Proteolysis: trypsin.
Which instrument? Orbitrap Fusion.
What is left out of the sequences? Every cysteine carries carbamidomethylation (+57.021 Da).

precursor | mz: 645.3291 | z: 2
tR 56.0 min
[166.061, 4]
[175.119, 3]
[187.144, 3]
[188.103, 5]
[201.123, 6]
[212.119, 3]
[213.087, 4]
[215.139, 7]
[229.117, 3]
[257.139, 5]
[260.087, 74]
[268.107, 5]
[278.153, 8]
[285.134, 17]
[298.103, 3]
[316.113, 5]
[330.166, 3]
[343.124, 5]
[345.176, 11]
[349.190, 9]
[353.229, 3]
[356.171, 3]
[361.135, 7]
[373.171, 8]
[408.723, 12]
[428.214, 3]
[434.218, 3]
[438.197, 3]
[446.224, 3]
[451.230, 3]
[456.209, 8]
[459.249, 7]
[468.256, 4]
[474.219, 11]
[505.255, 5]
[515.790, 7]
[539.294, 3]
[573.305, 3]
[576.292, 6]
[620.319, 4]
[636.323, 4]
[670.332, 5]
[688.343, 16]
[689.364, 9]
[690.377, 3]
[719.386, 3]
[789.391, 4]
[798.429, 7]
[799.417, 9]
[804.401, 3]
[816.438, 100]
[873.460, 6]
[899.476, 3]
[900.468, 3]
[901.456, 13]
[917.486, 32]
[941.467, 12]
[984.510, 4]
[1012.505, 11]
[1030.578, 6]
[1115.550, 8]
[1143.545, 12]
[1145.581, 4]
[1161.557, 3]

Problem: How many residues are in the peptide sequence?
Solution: Residue count: 12.

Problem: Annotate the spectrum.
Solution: y2 +MK = 278.153 | y3 +A = 349.190 | y5 +RD = 620.319 | y6 +V = 719.386 | y7 +P = 816.438 | y7^2 = 408.723 | y8 +T = 917.486 | y8^2 = 459.249 | y9 +L = 1030.578 | y9^2 = 515.790 | y10^2 +D = 573.305 | b3 +SGD = 260.087 | b4 +L = 373.171 | b5 +T = 474.219 | b9 = 941.467 | b10 +A = 1012.505 | b11 +M = 1143.545 | y7-H2O = 798.429 | y7-NH3 = 799.417 | y8-H2O = 899.476 | y8-NH3 = 900.468 | b5-H2O = 456.209 | a4 = 345.176 | a5 = 446.224 | a10 = 984.510 | a11 = 1115.550 | p-H2O^2 = 636.323 | internal LT-CO = 187.144 | internal DL-CO = 201.123 | internal LT = 215.139 | internal DL = 229.117 | internal DLT = 330.166 | internal PVR = 353.229 | internal PVRD = 468.256 | internal PVRDA = 539.294 | internal PVRDAM = 670.332

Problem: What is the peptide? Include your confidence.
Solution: SGDLTPVRDAMK [near certain, 99%]
Likely interfering peptide: FHASETKNDPDLAAGMAR/3 at m/z 644.31, with y1 = 175.119 | b2 = 285.134 | b3 = 356.171 | y4 = 434.218 | y5 = 505.255 | y6 = 576.292 | y8 = 804.401 | y9 = 901.456